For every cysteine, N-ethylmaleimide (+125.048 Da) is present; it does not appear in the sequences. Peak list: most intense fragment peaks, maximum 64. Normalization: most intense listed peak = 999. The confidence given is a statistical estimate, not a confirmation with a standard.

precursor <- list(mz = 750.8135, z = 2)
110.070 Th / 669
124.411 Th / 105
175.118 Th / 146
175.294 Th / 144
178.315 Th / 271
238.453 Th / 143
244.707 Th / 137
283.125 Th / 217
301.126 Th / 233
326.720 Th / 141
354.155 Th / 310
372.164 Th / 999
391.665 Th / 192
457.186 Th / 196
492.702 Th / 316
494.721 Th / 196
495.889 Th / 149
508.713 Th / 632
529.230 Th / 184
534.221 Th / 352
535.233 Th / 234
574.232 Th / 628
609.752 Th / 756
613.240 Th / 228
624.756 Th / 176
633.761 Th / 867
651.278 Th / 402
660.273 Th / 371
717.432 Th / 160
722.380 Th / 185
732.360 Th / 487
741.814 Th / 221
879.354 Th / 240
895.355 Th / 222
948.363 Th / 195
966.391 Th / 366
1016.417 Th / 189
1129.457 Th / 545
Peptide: AYHYAGTDHMATY, high
PTMs: none; Chemical formula: C67H89N17O21S; Theoretical neutral mass: 1499.6140 Da; Intensity explained: 65%; Cleavages seen: 9 of 12; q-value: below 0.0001; Precursor neutral mass: 1499.612 Da; Order not shown by the fragments: A1-Y2, G6-D8
Peak labels: 372.164 b3, 633.761 y11++, 609.752 b11++, 110.070 H immonium, 508.713 b9++, 574.232 b10++, 1129.457 y10, 660.273 b12++, 966.391 y9, 354.155 b3-H2O, 879.354 b8, 535.233 b4, 301.126 internal YH, 895.355 y8, 741.814 precursor-H2O++, 283.125 y2, 1016.417 b9, 624.756 y11-H2O++

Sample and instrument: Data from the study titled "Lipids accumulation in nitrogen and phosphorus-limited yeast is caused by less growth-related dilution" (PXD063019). Species in the dataset: Yarrowia lipolytica and Rhodotorula toruloides. The sample: strain: IFO0880; material: cells; method: label-free data-dependent acquisition, Orbitrap Fusion Lumos. Digestion: trypsin. Dissociation method: HCD.